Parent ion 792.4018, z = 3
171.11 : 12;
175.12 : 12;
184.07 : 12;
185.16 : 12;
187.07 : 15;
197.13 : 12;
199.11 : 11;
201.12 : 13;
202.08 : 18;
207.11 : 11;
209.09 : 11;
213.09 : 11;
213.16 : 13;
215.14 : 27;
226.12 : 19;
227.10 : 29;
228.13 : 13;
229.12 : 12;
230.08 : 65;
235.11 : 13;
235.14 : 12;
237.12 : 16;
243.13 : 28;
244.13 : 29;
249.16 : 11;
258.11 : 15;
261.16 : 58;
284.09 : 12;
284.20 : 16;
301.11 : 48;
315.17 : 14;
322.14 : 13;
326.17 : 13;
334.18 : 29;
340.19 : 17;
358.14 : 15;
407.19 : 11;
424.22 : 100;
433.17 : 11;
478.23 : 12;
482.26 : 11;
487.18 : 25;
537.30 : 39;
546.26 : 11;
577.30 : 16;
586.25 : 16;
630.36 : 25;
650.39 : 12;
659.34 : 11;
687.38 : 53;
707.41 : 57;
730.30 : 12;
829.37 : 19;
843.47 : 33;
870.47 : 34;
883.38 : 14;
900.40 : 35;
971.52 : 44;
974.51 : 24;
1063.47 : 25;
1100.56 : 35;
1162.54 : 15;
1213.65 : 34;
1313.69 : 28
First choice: NDAGEVSGVAYVLETYGLIYNK, probability 50%; or NDAGEVSGVAYVLETYGIIYNK, probability 50%
Leucine and isoleucine cannot be told apart here.
Neutral mass: 2374.184 Da
Peak identities under the best match: 171.11 -> int VA; 185.16 -> int VL-CO; 187.07 -> int DA; 201.12 -> int EV-CO; 202.08 -> a_2; 207.11 -> int AY-CO; 213.16 -> int VL; 215.14 -> int LE-CO; 228.13 -> int GVA; 229.12 -> int EV; 230.08 -> b_2; 235.11 -> int AY; 243.13 -> int LE; 244.13 -> y_2-NH3; 258.11 -> int AGE; 261.16 -> y_2; 284.09 -> b_3-NH3; 284.20 -> int GLI; 301.11 -> b_3; 315.17 -> int SGVA; 322.14 -> int TYG; 334.18 -> int VAY; 358.14 -> b_4; 407.19 -> y_3-NH3; 424.22 -> y_3; 487.18 -> b_5; 537.30 -> y_4; 586.25 -> b_6; 650.39 -> y_5; 707.41 -> y_6; 730.30 -> b_8; 829.37 -> b_9; 870.47 -> y_7; 883.38 -> b_10-NH3; 900.40 -> b_10; 971.52 -> y_8; 1063.47 -> b_11; 1100.56 -> y_9; 1162.54 -> b_12; 1213.65 -> y_10

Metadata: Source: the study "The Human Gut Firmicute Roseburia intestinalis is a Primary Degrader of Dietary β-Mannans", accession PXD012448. Sample origin: Roseburia intestinalis L1-82. Sample details: strain: L1-82; genome: PRJNA30005; medium: YCFA with 0.5% glucose; time: mid-exponential phase. Protease for the digest: trypsin. MS2 spectra: HCD, acquired on Q Exactive.